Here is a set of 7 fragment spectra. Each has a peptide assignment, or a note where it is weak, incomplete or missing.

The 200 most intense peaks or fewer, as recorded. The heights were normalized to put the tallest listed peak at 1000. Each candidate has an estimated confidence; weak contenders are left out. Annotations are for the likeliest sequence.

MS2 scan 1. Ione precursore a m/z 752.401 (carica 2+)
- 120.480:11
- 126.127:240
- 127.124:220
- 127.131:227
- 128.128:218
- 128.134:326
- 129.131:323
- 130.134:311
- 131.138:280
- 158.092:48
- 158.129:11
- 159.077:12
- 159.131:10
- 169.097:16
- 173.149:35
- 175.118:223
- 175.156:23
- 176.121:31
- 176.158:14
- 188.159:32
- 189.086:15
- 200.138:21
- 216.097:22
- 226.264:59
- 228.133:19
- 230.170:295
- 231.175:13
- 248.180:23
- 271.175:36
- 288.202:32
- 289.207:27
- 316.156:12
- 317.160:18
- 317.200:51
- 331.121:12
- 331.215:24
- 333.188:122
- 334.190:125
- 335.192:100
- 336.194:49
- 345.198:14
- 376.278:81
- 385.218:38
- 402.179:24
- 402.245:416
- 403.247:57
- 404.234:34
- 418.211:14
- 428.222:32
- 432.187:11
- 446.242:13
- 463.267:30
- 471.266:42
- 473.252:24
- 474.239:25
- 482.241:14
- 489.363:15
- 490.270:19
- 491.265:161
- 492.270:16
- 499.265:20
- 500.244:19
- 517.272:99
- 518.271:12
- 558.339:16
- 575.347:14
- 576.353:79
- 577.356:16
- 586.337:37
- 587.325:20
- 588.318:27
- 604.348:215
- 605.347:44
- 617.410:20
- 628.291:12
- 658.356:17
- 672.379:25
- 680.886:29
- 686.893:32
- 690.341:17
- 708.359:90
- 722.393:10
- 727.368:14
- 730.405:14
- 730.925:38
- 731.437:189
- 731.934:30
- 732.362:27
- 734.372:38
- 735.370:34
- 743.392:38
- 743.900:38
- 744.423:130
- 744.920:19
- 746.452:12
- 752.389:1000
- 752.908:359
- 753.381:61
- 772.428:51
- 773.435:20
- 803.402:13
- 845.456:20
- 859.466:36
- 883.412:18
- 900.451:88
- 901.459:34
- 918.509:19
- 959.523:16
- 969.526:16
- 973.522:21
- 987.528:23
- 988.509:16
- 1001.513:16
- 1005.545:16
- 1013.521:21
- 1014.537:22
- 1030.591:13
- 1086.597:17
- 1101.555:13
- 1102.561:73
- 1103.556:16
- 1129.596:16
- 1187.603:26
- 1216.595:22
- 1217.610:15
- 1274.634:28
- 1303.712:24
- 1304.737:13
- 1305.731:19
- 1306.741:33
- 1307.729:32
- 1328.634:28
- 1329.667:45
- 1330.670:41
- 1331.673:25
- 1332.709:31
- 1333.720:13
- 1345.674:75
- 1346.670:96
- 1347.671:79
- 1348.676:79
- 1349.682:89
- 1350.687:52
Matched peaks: 175.118 -> y1 +R; 288.202 -> y2 +L; 402.245 -> y3 +N; 517.272 -> y4 +N(+0.98); 732.362 -> y6 +SQ; 803.402 -> y7 +A; 900.451 -> y8 +P; 1013.521 -> y9 +L; 1187.603 -> y11 +SS; 317.200 -> b1 +(+229.16)-S; 404.234 -> b2 +S; 491.265 -> b3 +S; 604.348 -> b4 +L; 772.428 -> b6 +PA; 859.466 -> b7 +S; 987.528 -> b8 +Q; 1102.561 -> b9 +N(+0.98); 1216.595 -> b10 +N; 1329.667 -> b11 +L; 158.092 -> y1-NH3; 271.175 -> y2-NH3; 385.218 -> y3-NH3; 500.244 -> y4-NH3; 883.412 -> y8-NH3; 473.252 -> b3-H2O; 586.337 -> b4-H2O; 969.526 -> b8-H2O; 463.267 -> a3; 576.353 -> a4; 743.392 -> precursor-H2O^2+; 159.077 -> internal AS; 169.097 -> internal PA; 200.138 -> internal NL-CO; 216.097 -> internal SQ; 228.133 -> internal NL; 331.121 -> internal SQN(+0.98); 230.170 -> whole tag; 126.127 -> tag reporter; 127.124 -> tag reporter; 127.131 -> tag reporter; 128.128 -> tag reporter; 128.134 -> tag reporter; 129.131 -> tag reporter; 130.134 -> tag reporter; 131.138 -> tag reporter; 176.121 -> y1 M+1; 231.175 -> whole tag M+1; 403.247 -> y3 M+1; 492.270 -> b3 M+1; 518.271 -> y4 M+1; 577.356 -> a4 M+1; 605.347 -> b4 M+1; 743.900 -> precursor-H2O^2+ M+1; 773.435 -> b6 M+1; 901.459 -> y8 M+1; 1103.556 -> b9 M+1; 1330.670 -> b11 M+1; 1331.673 -> b11 M+2
Proposed sequence: (+229.16)-SSSLPASQN(+0.98)NLR (almost certain)
Cleavages seen: 11 of 11
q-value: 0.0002
Protein's organism: Homo sapiens

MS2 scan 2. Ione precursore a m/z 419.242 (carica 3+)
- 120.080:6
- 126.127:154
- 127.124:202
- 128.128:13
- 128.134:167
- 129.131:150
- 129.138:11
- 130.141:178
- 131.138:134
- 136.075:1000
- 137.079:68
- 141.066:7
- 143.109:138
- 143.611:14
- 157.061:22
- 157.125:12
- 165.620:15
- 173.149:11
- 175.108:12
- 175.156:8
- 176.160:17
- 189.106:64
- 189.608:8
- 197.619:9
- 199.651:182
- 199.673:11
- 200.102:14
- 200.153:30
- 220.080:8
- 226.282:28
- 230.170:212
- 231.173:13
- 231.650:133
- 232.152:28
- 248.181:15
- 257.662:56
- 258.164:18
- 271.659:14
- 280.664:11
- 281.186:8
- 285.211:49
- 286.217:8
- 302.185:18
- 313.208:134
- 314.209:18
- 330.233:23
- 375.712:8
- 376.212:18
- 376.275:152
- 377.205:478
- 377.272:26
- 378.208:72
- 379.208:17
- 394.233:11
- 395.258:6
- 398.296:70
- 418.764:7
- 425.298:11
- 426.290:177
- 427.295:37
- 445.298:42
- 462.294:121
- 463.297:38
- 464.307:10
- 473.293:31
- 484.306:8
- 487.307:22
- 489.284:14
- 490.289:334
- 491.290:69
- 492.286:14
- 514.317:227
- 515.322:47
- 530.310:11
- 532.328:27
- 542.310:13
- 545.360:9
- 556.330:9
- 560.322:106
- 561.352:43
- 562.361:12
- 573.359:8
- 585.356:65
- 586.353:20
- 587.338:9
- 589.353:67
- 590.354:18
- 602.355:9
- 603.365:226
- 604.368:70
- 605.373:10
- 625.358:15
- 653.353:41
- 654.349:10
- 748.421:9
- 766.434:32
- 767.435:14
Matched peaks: 376.275 -> y1 +K(+229.16); 445.298 -> y2 +S(-18.01); 532.328 -> y3 +S; 603.365 -> y4 +A; 302.185 -> y4^2+; 766.434 -> y5 +Y; 377.205 -> b1 +(+229.16)-M(+15.99); 490.289 -> b2 +I; 653.353 -> b3 +Y; 514.317 -> y3-H2O; 257.662 -> y3-H2O^2+; 585.356 -> y4-H2O; 748.421 -> y5-H2O; 426.290 -> b2-CH4SO; 589.353 -> b3-CH4SO; 462.294 -> a2; 625.358 -> a3; 157.061 -> internal SS(-18.01); 136.075 -> immonium Y; 230.170 -> whole tag; 126.127 -> tag reporter; 127.124 -> tag reporter; 128.128 -> tag reporter; 128.134 -> tag reporter; 129.131 -> tag reporter; 129.138 -> tag reporter; 130.141 -> tag reporter; 131.138 -> tag reporter; 137.079 -> immonium Y M+1; 231.173 -> whole tag M+1; 258.164 -> y3-H2O^2+ M+1; 378.208 -> b1 M+1; 379.208 -> b1 M+2; 427.295 -> b2-CH4SO M+1; 463.297 -> a2 M+1; 491.290 -> b2 M+1; 515.322 -> y3-H2O M+1; 590.354 -> b3-CH4SO M+1; 604.368 -> y4 M+1; 605.373 -> y4 M+2; 767.435 -> y5 M+1
Proposed sequence: (+229.16)-M(+15.99)IYASS(-18.01)K(+229.16) (more likely than not) or (+229.16)-M(+15.99)IYAS(-18.01)SK(+229.16) (less likely)

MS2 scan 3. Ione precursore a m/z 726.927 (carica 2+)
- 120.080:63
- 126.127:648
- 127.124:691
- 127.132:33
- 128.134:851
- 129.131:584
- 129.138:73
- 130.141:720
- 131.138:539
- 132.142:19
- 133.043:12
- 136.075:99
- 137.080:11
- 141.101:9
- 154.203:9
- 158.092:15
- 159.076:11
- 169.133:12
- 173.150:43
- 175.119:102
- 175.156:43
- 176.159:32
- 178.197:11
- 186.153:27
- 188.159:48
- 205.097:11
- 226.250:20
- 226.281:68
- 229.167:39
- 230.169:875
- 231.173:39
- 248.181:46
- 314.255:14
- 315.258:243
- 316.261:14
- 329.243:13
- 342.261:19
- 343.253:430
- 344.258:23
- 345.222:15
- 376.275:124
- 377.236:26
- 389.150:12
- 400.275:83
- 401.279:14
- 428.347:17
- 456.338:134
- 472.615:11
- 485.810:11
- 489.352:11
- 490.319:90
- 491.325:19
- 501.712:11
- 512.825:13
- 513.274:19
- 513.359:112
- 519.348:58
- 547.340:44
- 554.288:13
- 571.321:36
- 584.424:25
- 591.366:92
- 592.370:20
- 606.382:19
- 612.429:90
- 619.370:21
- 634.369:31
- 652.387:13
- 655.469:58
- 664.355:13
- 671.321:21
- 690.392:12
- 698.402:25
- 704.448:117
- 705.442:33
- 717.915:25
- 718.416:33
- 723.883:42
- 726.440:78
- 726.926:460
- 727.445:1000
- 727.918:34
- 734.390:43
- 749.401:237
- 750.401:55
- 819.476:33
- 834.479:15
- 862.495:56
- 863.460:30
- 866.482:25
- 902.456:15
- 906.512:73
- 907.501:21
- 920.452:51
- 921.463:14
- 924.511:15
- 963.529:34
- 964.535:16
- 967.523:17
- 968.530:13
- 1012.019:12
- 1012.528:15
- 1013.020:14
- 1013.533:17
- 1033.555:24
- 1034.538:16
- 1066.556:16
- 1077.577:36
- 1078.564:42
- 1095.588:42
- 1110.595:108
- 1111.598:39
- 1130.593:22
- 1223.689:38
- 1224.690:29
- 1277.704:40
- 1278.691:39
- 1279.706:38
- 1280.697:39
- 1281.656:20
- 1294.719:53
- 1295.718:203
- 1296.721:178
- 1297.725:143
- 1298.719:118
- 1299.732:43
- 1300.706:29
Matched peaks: 376.275 -> y1 +K(+229.16); 490.319 -> y2 +N; 591.366 -> y3 +T; 704.448 -> y4 +L; 819.476 -> y5 +D; 906.512 -> y6 +S; 1110.595 -> y8 +GF; 343.253 -> b1 +(+229.16)-L; 400.275 -> b2 +G; 547.340 -> b3 +F; 634.369 -> b4 +S; 749.401 -> b5 +D; 862.495 -> b6 +L; 963.529 -> b7 +T; 1077.577 -> b8 +N; 315.258 -> a1; 519.348 -> a3; 606.382 -> a4; 717.915 -> precursor-H2O^2+; 718.416 -> precursor-NH3^2+; 726.926 -> precursor^2+; 120.080 -> immonium F; 230.169 -> whole tag; 126.127 -> tag reporter; 127.124 -> tag reporter; 127.132 -> tag reporter; 128.134 -> tag reporter; 129.131 -> tag reporter; 129.138 -> tag reporter; 130.141 -> tag reporter; 131.138 -> tag reporter; 132.142 -> tag reporter M+1; 231.173 -> whole tag M+1; 316.261 -> a1 M+1; 344.258 -> b1 M+1; 401.279 -> b2 M+1; 491.325 -> y2 M+1; 592.370 -> y3 M+1; 750.401 -> b5 M+1; 964.535 -> b7 M+1; 1111.598 -> y8 M+1
Proposed sequence: (+229.16)-LGFSDLTNK(+229.16) (almost certain)
Cleavages seen: 8 of 8
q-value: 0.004
Protein's organism: Homo sapiens

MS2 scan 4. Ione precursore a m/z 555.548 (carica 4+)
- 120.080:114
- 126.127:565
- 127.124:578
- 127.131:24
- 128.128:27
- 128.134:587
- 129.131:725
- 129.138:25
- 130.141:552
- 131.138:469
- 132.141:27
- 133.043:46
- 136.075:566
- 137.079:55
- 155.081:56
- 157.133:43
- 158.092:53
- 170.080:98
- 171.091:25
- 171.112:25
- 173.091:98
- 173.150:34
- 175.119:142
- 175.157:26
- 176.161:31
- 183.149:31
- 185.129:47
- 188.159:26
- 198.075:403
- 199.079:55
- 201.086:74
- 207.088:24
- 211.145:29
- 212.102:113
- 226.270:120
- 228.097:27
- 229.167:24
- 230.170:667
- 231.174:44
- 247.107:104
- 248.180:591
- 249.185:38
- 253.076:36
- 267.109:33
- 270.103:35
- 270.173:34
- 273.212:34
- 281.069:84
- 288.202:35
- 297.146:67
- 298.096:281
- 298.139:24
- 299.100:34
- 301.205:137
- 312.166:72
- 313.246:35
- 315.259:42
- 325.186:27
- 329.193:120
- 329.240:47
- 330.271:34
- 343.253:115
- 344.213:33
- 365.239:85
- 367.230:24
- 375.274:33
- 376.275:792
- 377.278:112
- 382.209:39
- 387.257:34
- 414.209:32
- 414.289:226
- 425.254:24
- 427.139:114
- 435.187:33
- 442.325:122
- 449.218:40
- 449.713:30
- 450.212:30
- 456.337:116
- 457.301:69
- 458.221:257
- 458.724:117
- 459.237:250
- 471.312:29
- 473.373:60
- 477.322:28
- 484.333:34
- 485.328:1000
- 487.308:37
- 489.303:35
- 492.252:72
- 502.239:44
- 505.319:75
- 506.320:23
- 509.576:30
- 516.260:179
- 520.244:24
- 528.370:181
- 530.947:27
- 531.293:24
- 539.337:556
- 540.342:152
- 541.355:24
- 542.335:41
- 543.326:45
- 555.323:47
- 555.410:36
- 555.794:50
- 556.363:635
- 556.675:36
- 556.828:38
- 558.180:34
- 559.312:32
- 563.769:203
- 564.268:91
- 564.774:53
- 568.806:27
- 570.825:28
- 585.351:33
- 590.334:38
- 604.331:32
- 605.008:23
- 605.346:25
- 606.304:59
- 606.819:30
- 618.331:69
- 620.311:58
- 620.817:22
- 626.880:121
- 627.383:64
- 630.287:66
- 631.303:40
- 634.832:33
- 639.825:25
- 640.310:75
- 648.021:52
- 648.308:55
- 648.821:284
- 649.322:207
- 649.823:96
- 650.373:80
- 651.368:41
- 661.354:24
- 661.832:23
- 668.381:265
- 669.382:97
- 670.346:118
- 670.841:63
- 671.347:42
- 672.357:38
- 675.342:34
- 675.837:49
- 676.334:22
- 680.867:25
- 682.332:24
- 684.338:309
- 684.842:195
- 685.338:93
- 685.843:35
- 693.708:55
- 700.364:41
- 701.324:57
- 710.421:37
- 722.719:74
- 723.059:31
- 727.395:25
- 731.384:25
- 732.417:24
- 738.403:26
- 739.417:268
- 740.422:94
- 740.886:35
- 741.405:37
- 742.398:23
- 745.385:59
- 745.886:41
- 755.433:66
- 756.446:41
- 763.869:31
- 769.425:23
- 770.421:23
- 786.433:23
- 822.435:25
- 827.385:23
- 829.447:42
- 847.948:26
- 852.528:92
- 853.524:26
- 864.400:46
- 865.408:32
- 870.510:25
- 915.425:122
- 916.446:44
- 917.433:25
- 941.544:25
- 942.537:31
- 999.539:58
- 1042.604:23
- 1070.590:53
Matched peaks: 376.275 -> y1 +K(+229.16); 539.337 -> y2 +Y; 270.173 -> y2^2+; 668.381 -> y3 +E; 739.417 -> y4 +A; 298.096 -> b2 +C(+57.02)H; 427.139 -> b3 +E; 558.180 -> b4 +M; 458.221 -> b5^2+ +K(+229.16); 563.769 -> b7^2+ +PN; 620.311 -> b8^2+ +L; 648.821 -> b9^2+ +G; 684.338 -> b10^2+ +A; 740.886 -> b11^2+ +I; 650.373 -> y3-H2O; 449.218 -> b5-H2O^2+; 640.310 -> b9-NH3^2+; 133.043 -> a1; 270.103 -> a2; 325.186 -> internal PNL; 382.209 -> internal PNLG; 136.075 -> immonium Y; 230.170 -> whole tag; 126.127 -> tag reporter; 127.124 -> tag reporter; 127.131 -> tag reporter; 128.128 -> tag reporter; 128.134 -> tag reporter; 129.131 -> tag reporter; 129.138 -> tag reporter; 130.141 -> tag reporter; 131.138 -> tag reporter; 132.141 -> tag reporter M+1; 137.079 -> immonium Y M+1; 231.174 -> whole tag M+1; 299.100 -> b2 M+1; 377.278 -> y1 M+1; 458.724 -> b5^2+ M+1; 540.342 -> y2 M+1; 564.268 -> b7^2+ M+1; 564.774 -> b7^2+ M+2; 620.817 -> b8^2+ M+1; 649.322 -> b9^2+ M+1; 649.823 -> b9^2+ M+2; 669.382 -> y3 M+1; 684.842 -> b10^2+ M+1; 685.338 -> b10^2+ M+2; 685.843 -> b10^2+ M+3; 740.422 -> y4 M+1
Proposed sequence: C(+57.02)HEMK(+229.16)PNLGAIAEYK(+229.16) (almost certain)
Cleavages seen: 12 of 14
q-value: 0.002
Protein's organism: Homo sapiens

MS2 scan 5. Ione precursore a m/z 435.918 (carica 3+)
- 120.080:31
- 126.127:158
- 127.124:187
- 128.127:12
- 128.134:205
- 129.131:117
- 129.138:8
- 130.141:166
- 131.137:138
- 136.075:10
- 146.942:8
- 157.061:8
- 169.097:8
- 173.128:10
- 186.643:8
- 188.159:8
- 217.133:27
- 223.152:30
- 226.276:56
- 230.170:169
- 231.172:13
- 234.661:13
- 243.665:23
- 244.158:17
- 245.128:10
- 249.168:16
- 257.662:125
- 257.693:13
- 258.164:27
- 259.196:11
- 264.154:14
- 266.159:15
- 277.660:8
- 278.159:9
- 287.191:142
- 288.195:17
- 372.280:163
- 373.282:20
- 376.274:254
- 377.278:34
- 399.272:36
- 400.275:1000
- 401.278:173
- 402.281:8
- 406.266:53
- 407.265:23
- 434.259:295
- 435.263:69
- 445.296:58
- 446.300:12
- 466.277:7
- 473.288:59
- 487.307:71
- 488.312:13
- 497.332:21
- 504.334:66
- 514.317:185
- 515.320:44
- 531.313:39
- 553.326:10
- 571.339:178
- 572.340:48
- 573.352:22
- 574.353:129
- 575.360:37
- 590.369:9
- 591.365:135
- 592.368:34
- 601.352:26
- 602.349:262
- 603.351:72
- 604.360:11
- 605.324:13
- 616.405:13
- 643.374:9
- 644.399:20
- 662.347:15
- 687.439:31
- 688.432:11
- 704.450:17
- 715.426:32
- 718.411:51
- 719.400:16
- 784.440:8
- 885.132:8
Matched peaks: 376.274 -> y1 +K(+229.16); 445.296 -> y2 +S(-18.01); 223.152 -> y2^2+; 605.324 -> y3 +C(+57.02); 662.347 -> y4 +G; 287.191 -> b1 +(+229.16)-G; 400.275 -> b2 +L; 497.332 -> b3 +P; 644.399 -> b4 +F; 259.196 -> a1; 372.280 -> a2; 616.405 -> a4; 217.133 -> internal PF-CO; 245.128 -> internal PF; 120.080 -> immonium F; 230.170 -> whole tag; 126.127 -> tag reporter; 127.124 -> tag reporter; 128.127 -> tag reporter; 128.134 -> tag reporter; 129.131 -> tag reporter; 129.138 -> tag reporter; 130.141 -> tag reporter; 131.137 -> tag reporter; 231.172 -> whole tag M+1; 288.195 -> b1 M+1; 373.282 -> a2 M+1; 377.278 -> y1 M+1; 401.278 -> b2 M+1; 402.281 -> b2 M+2; 446.300 -> y2 M+1
Proposed sequence: (+229.16)-GLPFGC(+57.02)S(-18.01)K(+229.16) (highly likely)
Cleavages seen: 7 of 7
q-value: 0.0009

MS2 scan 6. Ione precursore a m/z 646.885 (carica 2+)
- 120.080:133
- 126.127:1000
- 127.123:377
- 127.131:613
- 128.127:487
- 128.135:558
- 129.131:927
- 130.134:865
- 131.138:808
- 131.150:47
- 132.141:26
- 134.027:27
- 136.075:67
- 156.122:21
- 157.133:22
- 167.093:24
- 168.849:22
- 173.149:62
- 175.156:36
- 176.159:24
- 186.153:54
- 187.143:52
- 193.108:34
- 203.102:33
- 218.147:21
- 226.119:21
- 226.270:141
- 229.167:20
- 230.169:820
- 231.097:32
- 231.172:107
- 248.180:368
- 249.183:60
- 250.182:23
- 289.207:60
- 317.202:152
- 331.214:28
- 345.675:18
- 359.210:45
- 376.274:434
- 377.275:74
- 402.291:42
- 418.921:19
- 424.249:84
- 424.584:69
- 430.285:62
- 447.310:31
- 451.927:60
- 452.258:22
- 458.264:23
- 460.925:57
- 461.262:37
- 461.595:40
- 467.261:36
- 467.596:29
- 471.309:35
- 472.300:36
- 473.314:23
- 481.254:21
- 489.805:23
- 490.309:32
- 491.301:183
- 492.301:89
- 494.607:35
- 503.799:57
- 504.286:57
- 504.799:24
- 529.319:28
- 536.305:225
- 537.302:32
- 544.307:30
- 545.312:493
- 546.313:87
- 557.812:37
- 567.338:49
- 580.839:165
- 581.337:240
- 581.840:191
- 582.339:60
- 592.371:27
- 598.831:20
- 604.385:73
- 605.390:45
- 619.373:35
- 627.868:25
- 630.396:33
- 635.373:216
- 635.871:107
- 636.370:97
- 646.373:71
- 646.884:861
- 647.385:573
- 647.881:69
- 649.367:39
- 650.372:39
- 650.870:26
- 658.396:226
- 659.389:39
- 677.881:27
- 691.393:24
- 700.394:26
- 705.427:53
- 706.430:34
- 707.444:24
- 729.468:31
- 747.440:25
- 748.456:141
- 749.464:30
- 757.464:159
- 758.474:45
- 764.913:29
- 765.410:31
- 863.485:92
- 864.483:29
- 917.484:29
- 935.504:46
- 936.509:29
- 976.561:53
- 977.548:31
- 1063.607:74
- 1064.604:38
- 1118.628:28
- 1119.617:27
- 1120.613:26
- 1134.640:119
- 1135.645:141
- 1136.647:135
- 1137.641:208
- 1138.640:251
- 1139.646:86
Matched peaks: 376.274 -> y1 +K(+229.16); 536.305 -> y2 +C(+57.02); 635.373 -> y3 +V; 748.456 -> y4 +I; 863.485 -> y5 +D; 976.561 -> y6 +L; 317.202 -> b1 +(+229.16)-S; 430.285 -> b2 +L; 545.312 -> b3 +D; 658.396 -> b4 +I; 757.464 -> b5 +V; 289.207 -> a1; 402.291 -> a2; 729.468 -> a5; 646.884 -> precursor^2+; 230.169 -> whole tag; 126.127 -> tag reporter; 127.123 -> tag reporter; 127.131 -> tag reporter; 128.127 -> tag reporter; 128.135 -> tag reporter; 129.131 -> tag reporter; 130.134 -> tag reporter; 131.138 -> tag reporter; 131.150 -> tag reporter; 132.141 -> tag reporter M+1; 231.172 -> whole tag M+1; 377.275 -> y1 M+1; 546.313 -> b3 M+1; 647.385 -> precursor^2+ M+1; 647.881 -> precursor^2+ M+2; 749.464 -> y4 M+1; 758.474 -> b5 M+1; 864.483 -> y5 M+1
Proposed sequence: (+229.16)-SLDIVC(+57.02)K(+229.16) (almost certain)
Cleavages seen: 6 of 6
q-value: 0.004
Protein's organism: Homo sapiens

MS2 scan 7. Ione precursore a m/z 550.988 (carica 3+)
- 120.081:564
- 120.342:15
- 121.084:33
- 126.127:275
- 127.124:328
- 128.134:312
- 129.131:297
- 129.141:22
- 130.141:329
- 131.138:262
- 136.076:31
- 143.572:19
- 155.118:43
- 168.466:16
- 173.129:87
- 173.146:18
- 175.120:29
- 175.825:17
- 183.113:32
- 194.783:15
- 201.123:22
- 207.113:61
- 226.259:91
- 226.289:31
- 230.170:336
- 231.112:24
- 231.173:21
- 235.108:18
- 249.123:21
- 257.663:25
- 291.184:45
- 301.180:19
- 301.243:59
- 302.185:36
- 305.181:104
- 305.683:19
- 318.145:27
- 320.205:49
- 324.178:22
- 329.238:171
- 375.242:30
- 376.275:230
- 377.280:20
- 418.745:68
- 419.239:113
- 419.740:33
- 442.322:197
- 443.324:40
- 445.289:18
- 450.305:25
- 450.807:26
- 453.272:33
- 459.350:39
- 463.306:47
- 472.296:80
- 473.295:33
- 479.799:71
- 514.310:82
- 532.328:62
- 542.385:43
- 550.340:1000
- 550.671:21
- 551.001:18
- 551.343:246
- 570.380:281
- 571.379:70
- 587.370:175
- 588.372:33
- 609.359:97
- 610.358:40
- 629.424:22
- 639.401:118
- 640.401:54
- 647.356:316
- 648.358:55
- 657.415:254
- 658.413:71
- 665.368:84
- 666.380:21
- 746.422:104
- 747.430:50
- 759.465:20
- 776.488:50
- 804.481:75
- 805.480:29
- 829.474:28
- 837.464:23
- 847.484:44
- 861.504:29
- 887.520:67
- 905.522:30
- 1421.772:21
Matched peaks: 376.275 -> y1 +K(+229.16); 463.306 -> y2 +S; 532.328 -> y3 +S(-18.01); 647.356 -> y4 +D; 324.178 -> y4^2+; 746.422 -> y5 +V; 329.238 -> b1 +(+229.16)-V; 442.322 -> b2 +L; 570.380 -> b3 +Q; 657.415 -> b4 +S; 804.481 -> b5 +F; 905.522 -> b6 +T; 257.663 -> y3-H2O^2+; 639.401 -> b4-H2O; 887.520 -> b6-H2O; 301.243 -> a1; 542.385 -> a3; 776.488 -> a5; 173.129 -> internal TV-CO; 183.113 -> internal TV-H2O; 201.123 -> internal TV; 207.113 -> internal SF-CO; 231.112 -> internal FT-H2O; 235.108 -> internal SF; 249.123 -> internal FT; 120.081 -> immonium F; 230.170 -> whole tag; 126.127 -> tag reporter; 127.124 -> tag reporter; 128.134 -> tag reporter; 129.131 -> tag reporter; 129.141 -> tag reporter; 130.141 -> tag reporter; 131.138 -> tag reporter; 121.084 -> immonium F M+1; 231.173 -> whole tag M+1; 377.280 -> y1 M+1; 443.324 -> b2 M+1; 571.379 -> b3 M+1; 640.401 -> b4-H2O M+1; 648.358 -> y4 M+1; 658.413 -> b4 M+1; 747.430 -> y5 M+1; 805.480 -> b5 M+1
Proposed sequence: (+229.16)-VLQSFTVDS(-18.01)SK(+229.16) (more likely than not)

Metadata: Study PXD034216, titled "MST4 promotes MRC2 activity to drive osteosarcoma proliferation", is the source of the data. The sample comes from Homo sapiens. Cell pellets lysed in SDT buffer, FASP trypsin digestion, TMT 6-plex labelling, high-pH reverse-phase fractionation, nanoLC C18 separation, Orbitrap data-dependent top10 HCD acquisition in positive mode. Recorded for this sample: strain: SaOS-2; material: osteosarcoma cells; tmt mix: MST4 overexpression and empty vector control, three replicates each. Enzyme used for proteolysis: trypsin. Instrument and fragmentation method: Orbitrap Fusion, HCD.